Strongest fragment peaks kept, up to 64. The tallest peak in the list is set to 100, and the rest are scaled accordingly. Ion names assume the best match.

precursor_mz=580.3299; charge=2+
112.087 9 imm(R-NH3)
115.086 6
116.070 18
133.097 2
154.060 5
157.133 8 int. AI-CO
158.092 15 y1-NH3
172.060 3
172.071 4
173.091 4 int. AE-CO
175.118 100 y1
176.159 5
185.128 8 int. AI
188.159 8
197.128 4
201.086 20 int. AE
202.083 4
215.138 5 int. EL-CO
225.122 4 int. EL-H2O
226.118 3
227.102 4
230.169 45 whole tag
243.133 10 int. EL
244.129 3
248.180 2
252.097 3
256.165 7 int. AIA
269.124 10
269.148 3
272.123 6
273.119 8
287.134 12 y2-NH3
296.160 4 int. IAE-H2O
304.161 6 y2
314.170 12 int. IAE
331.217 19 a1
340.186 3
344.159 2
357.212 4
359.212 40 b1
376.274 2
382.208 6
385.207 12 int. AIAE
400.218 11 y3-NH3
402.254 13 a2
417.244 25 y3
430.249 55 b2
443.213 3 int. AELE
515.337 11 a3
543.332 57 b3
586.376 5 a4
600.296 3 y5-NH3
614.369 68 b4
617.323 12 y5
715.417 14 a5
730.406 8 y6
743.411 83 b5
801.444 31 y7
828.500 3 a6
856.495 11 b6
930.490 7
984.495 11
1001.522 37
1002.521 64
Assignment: [TMT6plex]-EAIAELER (prob. 0.99)
PTMs: a TMT 6/10/11-plex tag on the N-terminus; Monoisotopic mass: 1158.6447 Da; Intensity explained: 76%; Backbone bonds with an ion: 7 of 7; Protein: Plectin (PLEC, Q15149); Location: 2587-2594; Species: Homo sapiens; Neutral mass: 1158.645 Da

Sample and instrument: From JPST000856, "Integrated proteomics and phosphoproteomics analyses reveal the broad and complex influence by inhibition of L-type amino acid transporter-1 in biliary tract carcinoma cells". Species sampled: Homo sapiens. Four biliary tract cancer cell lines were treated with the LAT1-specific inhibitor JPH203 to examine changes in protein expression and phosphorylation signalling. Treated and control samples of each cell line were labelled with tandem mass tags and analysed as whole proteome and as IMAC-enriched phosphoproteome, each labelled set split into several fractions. Sample conditions: strain: KKU-213; material: biliary tract cancer cells; extract: whole proteome. Protease: trypsin. Spectra from Q Exactive.